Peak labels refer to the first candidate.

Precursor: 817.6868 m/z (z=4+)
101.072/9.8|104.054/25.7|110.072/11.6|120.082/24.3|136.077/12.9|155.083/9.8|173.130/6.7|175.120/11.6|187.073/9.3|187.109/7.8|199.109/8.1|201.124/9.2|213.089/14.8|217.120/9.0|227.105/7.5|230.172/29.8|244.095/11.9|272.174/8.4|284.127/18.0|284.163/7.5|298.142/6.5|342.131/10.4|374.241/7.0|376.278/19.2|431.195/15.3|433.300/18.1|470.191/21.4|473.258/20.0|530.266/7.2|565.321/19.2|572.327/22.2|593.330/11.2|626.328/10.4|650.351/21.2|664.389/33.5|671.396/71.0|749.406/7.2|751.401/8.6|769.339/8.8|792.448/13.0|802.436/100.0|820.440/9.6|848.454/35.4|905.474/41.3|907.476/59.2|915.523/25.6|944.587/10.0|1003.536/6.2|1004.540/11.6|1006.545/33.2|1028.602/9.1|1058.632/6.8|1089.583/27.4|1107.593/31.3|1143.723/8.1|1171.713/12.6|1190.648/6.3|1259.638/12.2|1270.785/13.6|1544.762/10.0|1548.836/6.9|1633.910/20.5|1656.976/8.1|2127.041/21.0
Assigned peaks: 101.072 immonium Q, 120.082 immonium F, 136.077 immonium Y, 230.172 cleaved tag, 284.127 PGE internal, 376.278 y1, 431.195 PGEF internal, 433.300 y2, 530.266 PGEFV internal, 565.321 b3, 593.330 y3, 650.351 y4, 664.389 b4, 751.401 y5, 792.448 b5, 848.454 y6, 905.474 y7, 907.476 b6, 1004.540 y8, 1006.545 b7, 1089.583 b8-H2O, 1107.593 b8, 1190.648 y10
Candidate: [TMT6plex]-YTAVQDVTLSIQPGEFVSVVGPTGC[Carbamidomethyl]GK[TMT6plex]
Estimated probability: 0.99
Modifications: a TMT 6/10/11-plex tag on the N-terminus, carbamidomethylation on C25 and a TMT 6/10/11-plex tag on K27 | Calculated mass: 3266.7263 Da | Precursor error: -2.5 ppm | Intensity explained: 45% | Bond coverage: 15 of 26 | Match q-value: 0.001 | Source protein: ABC transporter ATP-binding protein (H16_A2382, Q0K944) | Protein positions: 25-51 | Taxon: Cupriavidus necator | Stretches of unproven order: Y1-A3, L9-V17, S18-V19

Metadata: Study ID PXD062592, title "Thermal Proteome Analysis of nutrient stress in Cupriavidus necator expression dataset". The sample analysed here came from Cupriavidus necator H16. Sample conditions: strain: H16; material: cells. The enzyme used for digestion was trypsin. Which instrument? Q Exactive. Processing: isotope clusters collapsed and converted to charge 1; other peaks left as measured.